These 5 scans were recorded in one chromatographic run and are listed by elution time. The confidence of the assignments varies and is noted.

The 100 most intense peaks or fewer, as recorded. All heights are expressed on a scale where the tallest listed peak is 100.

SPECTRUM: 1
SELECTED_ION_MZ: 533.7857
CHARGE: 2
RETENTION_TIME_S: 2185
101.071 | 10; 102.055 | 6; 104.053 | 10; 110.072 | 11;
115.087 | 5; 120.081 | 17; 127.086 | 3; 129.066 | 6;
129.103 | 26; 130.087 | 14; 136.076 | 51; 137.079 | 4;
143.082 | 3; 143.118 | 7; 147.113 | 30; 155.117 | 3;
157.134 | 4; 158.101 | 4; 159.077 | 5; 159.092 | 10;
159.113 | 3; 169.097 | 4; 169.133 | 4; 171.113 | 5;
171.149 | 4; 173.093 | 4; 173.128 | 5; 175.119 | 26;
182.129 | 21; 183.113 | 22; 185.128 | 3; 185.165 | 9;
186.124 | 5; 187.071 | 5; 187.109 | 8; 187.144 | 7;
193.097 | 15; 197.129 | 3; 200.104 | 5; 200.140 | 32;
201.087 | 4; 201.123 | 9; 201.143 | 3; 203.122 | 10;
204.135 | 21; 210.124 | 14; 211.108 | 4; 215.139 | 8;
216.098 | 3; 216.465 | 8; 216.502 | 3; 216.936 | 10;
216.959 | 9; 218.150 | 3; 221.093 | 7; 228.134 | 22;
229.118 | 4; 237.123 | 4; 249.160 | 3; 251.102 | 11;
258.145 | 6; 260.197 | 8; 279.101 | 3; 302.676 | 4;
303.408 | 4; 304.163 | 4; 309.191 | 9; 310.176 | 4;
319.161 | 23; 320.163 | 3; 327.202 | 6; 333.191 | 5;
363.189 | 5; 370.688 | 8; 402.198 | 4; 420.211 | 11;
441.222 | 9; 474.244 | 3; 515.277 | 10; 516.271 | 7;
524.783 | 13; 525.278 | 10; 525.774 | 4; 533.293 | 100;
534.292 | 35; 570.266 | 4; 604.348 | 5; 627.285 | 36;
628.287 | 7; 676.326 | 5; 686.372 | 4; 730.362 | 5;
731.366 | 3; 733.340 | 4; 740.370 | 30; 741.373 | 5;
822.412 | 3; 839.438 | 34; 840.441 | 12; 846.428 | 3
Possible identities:
1. QVVLGEHER | 99%
Chemical formula: C45H75N15O15
Bond coverage: 7 of 8
Marked peaks:
101.071,a1
102.055,immonium E
110.072,immonium H
175.119,y1
200.140,a2
201.143,a2 isotope
210.124,b2-H2O
211.108,b2-NH3
228.134,b2
304.163,y2
309.191,b3-H2O
310.176,b3-NH3
327.202,b3
370.688,y6 2+
441.222,y3
524.783,parent-H2O 2+
570.266,y4
627.285,y5
628.287,y5 isotope
740.370,y6
741.373,y6 isotope
822.412,y7-NH3
839.438,y7
840.441,y7 isotope

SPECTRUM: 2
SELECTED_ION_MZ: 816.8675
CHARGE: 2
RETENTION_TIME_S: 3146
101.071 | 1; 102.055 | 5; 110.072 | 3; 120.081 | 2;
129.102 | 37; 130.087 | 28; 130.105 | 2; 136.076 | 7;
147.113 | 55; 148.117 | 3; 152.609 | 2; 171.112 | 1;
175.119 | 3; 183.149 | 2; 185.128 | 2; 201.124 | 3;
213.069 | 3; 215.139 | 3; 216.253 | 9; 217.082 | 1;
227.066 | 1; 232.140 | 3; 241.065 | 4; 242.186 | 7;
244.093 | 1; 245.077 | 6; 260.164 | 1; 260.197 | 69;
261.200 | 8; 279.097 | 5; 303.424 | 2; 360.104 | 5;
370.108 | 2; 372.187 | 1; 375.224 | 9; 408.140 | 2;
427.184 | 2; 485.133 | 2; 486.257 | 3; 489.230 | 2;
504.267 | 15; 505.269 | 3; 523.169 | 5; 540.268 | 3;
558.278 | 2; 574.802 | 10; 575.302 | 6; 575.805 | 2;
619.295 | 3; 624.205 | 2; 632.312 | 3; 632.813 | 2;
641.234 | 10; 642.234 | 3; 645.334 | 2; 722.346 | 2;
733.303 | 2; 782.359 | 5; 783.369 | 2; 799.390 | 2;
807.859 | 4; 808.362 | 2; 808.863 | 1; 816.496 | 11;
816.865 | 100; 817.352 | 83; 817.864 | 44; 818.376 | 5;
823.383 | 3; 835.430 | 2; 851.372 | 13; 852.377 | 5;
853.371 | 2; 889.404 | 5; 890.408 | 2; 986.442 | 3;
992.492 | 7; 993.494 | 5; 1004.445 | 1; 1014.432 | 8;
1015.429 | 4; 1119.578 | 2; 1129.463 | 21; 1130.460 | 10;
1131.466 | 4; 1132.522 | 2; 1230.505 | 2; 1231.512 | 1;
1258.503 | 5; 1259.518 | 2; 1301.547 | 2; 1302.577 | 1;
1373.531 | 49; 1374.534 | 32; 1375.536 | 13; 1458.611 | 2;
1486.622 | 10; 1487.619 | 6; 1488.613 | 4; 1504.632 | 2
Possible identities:
1. C[Pyro-carbamidomethyl]PEDRPIYDEDLK | 75%
Marked peaks:
102.055,immonium E
129.102,y1-H2O
130.087,y1-NH3
130.105,y1-H2O isotope
136.076,immonium Y
147.113,y1
148.117,y1 isotope
213.069,a2
217.082,int. ED-CO
227.066,int. ED-H2O
241.065,b2
242.186,y2-H2O
245.077,int. ED
260.197,y2
261.200,y2 isotope
279.097,int. YD
360.104,int. DED
370.108,b3
375.224,y3
408.140,int. YDE
485.133,b4
486.257,y4-H2O
504.267,y4
505.269,y4 isotope
523.169,int. YDED
574.802,y9 2+
575.302,y9 2+ isotope
575.805,y9 2+ 2nd isotope
619.295,y5
624.205,b5-NH3
632.312,y10 2+
632.813,y10 2+ isotope
641.234,b5
642.234,b5 isotope
733.303,int. PIYDED
782.359,y6
783.369,y6 isotope
807.859,parent-H2O 2+
808.362,parent-H2O 2+ isotope
808.863,parent-H2O 2+ 2nd isotope
816.865,parent 2+
823.383,a7
851.372,b7
852.377,b7 isotope
986.442,a8
992.492,y8
993.494,y8 isotope
1014.432,b8
1015.429,b8 isotope
1129.463,b9
1130.460,b9 isotope
1131.466,b9 2nd isotope
1230.505,a10
1231.512,a10 isotope
1258.503,b10
1373.531,b11
1374.534,b11 isotope
1375.536,b11 2nd isotope
1486.622,b12
1487.619,b12 isotope
1488.613,b12 2nd isotope

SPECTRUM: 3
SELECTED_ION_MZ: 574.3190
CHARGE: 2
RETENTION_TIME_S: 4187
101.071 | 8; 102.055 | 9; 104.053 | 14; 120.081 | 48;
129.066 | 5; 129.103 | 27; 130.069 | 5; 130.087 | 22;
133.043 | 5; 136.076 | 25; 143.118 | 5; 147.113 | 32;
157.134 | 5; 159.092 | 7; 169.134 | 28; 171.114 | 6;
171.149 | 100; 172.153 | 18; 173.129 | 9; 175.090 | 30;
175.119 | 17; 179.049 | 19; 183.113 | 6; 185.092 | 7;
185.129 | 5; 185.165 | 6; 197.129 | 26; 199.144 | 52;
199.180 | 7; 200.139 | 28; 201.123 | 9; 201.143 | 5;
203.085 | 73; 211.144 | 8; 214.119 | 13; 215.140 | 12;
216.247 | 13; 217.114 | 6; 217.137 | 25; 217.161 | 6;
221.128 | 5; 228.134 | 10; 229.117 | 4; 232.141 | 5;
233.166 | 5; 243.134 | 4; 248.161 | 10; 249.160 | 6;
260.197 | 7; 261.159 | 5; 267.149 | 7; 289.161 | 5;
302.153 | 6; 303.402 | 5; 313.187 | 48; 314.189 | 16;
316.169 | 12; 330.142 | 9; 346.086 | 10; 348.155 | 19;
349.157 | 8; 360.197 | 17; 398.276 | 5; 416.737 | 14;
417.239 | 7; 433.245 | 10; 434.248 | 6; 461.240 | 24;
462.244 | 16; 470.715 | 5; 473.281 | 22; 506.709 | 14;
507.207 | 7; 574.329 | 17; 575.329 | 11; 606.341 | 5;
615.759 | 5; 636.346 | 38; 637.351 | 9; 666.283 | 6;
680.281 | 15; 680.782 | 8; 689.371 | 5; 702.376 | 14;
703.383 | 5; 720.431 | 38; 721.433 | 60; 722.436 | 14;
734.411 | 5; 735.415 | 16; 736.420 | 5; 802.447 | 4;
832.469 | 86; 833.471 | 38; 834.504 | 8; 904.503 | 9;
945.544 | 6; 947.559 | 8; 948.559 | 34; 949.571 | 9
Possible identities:
1. MALPVYLAGGR | 99%
Chemical formula: C52H86N14O13S
Bond coverage: 9 of 10
Marked peaks:
104.053,immonium M
136.076,immonium Y
175.090,a2
175.119,y1
203.085,b2
232.141,y2
289.161,y3
316.169,b3
360.197,y4
416.737,y8 2+
417.239,y8 2+ isotope
473.281,y5
636.346,y6
637.351,y6 isotope
735.415,y7
736.420,y7 isotope
832.469,y8
833.471,y8 isotope
945.544,y9

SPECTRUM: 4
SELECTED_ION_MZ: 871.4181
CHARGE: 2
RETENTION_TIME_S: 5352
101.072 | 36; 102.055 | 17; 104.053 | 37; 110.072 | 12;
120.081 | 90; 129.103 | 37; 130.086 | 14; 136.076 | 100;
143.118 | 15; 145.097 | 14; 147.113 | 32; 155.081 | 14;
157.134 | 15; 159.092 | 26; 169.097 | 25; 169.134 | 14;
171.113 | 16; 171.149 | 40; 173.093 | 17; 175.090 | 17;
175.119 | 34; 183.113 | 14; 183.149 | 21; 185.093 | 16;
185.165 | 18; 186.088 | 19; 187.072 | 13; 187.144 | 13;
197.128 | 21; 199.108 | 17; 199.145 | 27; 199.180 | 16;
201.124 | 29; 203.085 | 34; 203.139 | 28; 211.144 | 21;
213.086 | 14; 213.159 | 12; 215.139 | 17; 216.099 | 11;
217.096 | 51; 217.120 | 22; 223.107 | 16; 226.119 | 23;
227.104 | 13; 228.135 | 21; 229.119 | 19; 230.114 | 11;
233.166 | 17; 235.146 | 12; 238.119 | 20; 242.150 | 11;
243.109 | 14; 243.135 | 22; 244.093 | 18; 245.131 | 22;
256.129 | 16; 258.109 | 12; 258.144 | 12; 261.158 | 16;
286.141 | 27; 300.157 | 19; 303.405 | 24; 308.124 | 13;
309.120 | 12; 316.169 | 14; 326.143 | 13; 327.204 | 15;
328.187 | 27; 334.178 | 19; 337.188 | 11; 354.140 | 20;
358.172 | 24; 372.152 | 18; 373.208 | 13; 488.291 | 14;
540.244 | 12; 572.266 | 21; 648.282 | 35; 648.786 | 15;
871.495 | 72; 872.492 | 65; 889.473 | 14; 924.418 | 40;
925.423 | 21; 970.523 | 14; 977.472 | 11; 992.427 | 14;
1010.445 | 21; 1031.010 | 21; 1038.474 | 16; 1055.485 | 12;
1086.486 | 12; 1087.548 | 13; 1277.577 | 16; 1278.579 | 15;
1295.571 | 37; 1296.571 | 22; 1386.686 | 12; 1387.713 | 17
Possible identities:
1. EGANPGFHEAIGDIMAL | 80%
Marked peaks:
102.055,a1
104.053,immonium M
110.072,immonium H
120.081,immonium F
187.072,b2
203.139,y2
230.114,a3
258.109,b3
316.169,y3-H2O
334.178,y3
354.140,b4-H2O
372.152,b4
648.282,b13 2+
648.786,b13 2+ isotope
992.427,b10-H2O
1295.571,b13
1296.571,b13 isotope

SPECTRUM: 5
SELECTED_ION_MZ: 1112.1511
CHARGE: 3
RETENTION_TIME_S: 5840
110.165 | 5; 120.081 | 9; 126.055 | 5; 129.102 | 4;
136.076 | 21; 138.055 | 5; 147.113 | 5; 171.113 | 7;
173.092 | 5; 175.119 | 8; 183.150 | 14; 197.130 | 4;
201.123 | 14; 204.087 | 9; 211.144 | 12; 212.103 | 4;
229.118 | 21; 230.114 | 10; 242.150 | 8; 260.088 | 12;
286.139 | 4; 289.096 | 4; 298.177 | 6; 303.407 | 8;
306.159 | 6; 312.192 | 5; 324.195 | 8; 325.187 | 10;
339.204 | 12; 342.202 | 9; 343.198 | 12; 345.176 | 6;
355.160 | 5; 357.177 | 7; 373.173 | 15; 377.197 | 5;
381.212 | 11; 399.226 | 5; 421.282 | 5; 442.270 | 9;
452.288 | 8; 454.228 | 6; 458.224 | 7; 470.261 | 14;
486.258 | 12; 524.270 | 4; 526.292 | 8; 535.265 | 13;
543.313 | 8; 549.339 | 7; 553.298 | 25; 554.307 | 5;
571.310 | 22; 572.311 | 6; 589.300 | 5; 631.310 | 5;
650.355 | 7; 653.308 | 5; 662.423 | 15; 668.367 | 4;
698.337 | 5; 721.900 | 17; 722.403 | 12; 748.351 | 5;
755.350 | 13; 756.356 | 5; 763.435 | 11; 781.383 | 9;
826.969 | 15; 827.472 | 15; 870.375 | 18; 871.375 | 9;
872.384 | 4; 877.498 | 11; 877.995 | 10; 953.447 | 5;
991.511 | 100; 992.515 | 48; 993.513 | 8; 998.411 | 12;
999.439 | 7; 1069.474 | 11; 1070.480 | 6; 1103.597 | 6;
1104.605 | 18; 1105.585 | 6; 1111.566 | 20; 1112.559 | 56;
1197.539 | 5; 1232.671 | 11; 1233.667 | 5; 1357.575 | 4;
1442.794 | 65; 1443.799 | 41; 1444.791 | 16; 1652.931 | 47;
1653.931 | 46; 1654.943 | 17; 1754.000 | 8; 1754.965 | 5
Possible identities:
1. SGDLIFDPVTAFDSGEYYC[Carbamidomethyl]QAQN[Deamidated]GYGTAMR | 99%
Chemical formula: C145H208N36O51S2
Bond coverage: 14 of 29
Marked peaks:
120.081,immonium F
136.076,immonium Y
175.119,y1
260.088,b3
306.159,y2
345.176,a4
355.160,b4-H2O
373.173,b4
377.197,y3
486.258,b5
535.265,y5
698.337,y6
748.351,b7
755.350,y7
756.356,y7 isotope
870.375,y8
871.375,y8 isotope
872.384,y8 2nd isotope
1069.474,y10
1070.480,y10 isotope
1197.539,y11
1357.575,y12

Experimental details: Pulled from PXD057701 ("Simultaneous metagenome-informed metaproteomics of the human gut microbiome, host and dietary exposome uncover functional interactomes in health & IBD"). The study's record names Homo sapiens and Mus musculus. Metagenome-informed metaproteomics of stool and mucosa was used to profile host, dietary and microbial proteins together in mice and humans under colonization, diet changes, antibiotic perturbation and inflammation. These runs are mouse stool samples taken at different days of an antibiotic (ampicillin) perturbation. Digestion: trypsin. MS/MS fragmentation: HCD.